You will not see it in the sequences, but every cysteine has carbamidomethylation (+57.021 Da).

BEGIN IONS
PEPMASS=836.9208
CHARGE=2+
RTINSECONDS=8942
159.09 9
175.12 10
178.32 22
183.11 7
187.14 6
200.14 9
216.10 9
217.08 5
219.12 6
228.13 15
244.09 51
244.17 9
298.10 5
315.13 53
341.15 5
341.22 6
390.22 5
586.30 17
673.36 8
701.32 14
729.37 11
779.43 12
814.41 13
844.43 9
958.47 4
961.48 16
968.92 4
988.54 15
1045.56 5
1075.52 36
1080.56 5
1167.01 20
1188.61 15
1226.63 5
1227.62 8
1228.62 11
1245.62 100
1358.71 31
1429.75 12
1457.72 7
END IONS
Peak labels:
- y1, 175.12
- y4, 586.30
- y5, 701.32
- y6, 814.41
- y7, 961.48
- y8, 1075.52
- y10, 1245.62
- y11, 1358.71
- y12, 1429.75
- b2, 244.09
- b3, 315.13
- y10-H2O, 1227.62
- b3-NH3, 298.10
- a2, 216.10
- internal LN-CO, 200.14
- internal DT, 217.08
- internal LN, 228.13
- y10-H2O isotope, 1228.62
Candidates:
  NEAIGLNFIDTYFR, probability 0.99
Elemental formula: C77H113N19O23 | Calculated monoisotopic mass: 1671.8257 Da | Error: +0.8 ppm | Matched intensity: 68% | Bonds covered: 9 of 13 | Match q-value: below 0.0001 | Observed mass: 1671.827 Da

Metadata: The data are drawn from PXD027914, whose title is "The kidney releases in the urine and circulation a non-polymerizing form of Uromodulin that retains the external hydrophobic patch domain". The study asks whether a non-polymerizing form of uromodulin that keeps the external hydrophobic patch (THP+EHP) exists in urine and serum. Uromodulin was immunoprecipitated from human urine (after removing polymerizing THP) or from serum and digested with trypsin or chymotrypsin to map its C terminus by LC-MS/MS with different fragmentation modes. The sample: organism: Homo sapiens; method: Orbitrap Fusion Lumos, trypsin digest, EThcD. Enzymatic digestion was performed using trypsin. Fragmentation by HCD.